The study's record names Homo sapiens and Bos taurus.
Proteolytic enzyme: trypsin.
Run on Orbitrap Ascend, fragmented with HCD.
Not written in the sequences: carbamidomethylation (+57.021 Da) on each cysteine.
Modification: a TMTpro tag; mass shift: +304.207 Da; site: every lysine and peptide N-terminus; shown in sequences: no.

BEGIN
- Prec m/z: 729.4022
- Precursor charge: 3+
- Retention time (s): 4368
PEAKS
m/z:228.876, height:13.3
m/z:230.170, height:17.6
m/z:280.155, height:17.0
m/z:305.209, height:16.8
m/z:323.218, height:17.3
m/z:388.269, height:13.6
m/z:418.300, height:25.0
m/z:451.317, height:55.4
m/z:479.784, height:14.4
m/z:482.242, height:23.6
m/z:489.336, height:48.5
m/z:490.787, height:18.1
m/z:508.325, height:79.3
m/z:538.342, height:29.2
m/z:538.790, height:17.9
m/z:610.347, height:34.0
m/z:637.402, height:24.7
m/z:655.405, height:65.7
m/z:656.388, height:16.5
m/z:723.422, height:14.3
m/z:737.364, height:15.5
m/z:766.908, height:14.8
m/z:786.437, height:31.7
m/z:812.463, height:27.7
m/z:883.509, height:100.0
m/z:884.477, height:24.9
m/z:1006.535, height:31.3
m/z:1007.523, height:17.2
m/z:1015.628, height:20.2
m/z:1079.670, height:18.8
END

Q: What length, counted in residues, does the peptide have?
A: The peptide is 15 residues long.

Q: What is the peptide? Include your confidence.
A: IAPPEAPVTGYMFGK
Posterior probability: 0.99

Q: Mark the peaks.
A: b6 883.509; y3 655.405; y1 451.317; b2 489.336; y4 786.437; y6 1006.535; b5 812.463; b1 418.300